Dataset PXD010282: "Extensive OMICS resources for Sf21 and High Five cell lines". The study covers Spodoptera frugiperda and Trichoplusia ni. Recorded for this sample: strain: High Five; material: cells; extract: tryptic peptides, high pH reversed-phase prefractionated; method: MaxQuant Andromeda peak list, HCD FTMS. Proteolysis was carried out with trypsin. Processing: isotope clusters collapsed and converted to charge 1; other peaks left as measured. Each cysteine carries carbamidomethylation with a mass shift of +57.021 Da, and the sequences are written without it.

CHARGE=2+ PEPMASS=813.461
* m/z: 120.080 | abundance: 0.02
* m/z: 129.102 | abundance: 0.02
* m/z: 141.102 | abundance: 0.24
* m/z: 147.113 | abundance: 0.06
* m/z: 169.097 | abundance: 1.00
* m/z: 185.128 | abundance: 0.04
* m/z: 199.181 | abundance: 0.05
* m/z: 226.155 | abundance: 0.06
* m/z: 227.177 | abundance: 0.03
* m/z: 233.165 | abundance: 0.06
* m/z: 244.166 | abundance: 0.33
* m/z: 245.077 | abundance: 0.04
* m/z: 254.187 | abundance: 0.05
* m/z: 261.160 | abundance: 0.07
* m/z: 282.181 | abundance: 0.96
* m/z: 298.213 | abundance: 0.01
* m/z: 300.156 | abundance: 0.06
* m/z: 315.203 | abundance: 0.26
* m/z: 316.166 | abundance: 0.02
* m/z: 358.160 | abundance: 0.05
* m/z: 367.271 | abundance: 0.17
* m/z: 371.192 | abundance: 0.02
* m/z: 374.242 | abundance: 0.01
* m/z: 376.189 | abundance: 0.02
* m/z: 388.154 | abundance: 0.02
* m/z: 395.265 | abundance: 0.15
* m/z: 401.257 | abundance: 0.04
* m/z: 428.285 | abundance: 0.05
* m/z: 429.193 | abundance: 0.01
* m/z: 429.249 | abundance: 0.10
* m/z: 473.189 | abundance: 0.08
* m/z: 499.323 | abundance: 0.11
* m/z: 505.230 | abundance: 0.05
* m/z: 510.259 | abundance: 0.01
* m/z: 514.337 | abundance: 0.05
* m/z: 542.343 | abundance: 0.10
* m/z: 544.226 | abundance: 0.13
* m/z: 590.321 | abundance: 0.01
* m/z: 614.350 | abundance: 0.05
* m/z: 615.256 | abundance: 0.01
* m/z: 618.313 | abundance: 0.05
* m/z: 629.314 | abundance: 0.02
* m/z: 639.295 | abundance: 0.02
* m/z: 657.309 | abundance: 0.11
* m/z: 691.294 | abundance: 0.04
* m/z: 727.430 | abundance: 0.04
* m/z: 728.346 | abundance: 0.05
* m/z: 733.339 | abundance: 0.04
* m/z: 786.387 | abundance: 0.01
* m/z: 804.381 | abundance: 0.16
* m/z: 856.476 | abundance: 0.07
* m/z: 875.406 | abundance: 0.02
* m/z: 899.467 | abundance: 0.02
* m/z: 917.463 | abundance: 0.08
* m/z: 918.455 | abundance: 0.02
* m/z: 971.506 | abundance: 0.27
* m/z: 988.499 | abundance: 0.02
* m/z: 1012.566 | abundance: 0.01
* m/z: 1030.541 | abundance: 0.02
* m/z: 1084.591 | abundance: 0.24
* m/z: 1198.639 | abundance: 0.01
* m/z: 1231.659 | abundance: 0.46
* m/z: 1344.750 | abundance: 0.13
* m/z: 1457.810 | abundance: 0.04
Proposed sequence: PAIIFIDELDAIAPK (near certain, 99%)
Modified residues: none | Intensity explained: 82% | Specificity: one end was not made by the enzyme
Fragment assignments: {"120.080": "imm. F", "129.102": "y1-H2O", "141.102": "a2", "147.113": "y1", "169.097": "b2", "185.128": "int. AI", "199.181": "int. II-CO", "226.155": "y2-H2O", "227.177": "int. II", "233.165": "int. IF-CO", "244.166": "y2", "245.077": "int. DE", "254.187": "a3", "261.160": "int. IF", "282.181": "b3", "298.213": "int. AII", "300.156": "int. LDA", "315.203": "y3", "358.160": "int. IDE", "367.271": "a4", "371.192": "int. DAIA", "374.242": "int. IIF", "376.189": "int. FID", "395.265": "b4", "428.285": "y4", "473.189": "int. DELD", "499.323": "y5", "505.230": "int. FIDE", "614.350": "y6", "727.430": "y7", "856.476": "y8", "971.506": "y9", "1012.566": "b9", "1084.591": "y10", "1198.639": "b11", "1231.659": "y11", "1344.750": "y12", "1457.810": "y13"}